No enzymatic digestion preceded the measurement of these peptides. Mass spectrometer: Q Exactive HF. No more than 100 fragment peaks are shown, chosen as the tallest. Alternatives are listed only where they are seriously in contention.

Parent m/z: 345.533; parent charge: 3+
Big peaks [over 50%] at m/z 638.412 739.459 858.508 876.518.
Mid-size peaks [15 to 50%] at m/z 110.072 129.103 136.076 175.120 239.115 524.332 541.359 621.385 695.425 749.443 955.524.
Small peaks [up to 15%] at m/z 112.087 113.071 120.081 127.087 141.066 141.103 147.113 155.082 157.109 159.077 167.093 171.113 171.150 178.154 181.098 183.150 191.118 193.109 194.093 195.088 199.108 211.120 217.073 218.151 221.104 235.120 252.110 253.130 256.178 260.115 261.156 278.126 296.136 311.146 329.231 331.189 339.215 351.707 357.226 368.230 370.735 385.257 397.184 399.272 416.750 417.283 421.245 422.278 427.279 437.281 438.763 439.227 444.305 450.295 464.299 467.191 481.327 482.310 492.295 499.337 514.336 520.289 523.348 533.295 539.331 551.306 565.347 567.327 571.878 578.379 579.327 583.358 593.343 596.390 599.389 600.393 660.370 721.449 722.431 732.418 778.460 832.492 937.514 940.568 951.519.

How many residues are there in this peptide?
Number of residues: 9.

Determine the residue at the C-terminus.
Arginine, symbol R.

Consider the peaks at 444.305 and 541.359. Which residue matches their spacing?
The difference is 97.054, which corresponds to proline (P), residue mass 97.053.

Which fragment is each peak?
{"110.07": "Imm-H", "112.09": "Imm-R-NH3", "141.07": "b2-H2O", "157.11": "y1-H2O", "159.08": "b2", "171.11": "int. TP-CO", "175.12": "y1", "181.10": "int. TP-H2O", "199.11": "int. TP", "211.12": "int. TH-CO", "221.10": "int. TH-H2O", "239.12": "int. TH", "278.13": "b3-H2O", "296.14": "b3", "397.18": "b4", "427.28": "y3-NH3", "438.76": "y7++", "444.31": "y3", "464.30": "int. PPIR", "523.35": "y4-H2O", "524.33": "y4-NH3", "541.36": "y4", "621.39": "y5-NH3", "638.41": "y5", "721.45": "y6-H2O", "722.43": "y6-NH3", "739.46": "y6", "858.51": "y7-H2O", "876.52": "y7"}

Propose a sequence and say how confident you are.
GTHTPPIRR, confident
Probable second peptide in the scan: RVTYPAKAK, charge 3, m/z 345.21; its peaks: y1 147.11, y2 218.15, b2 256.18, b3 357.23, y4 417.28, y5 514.34, b4 520.29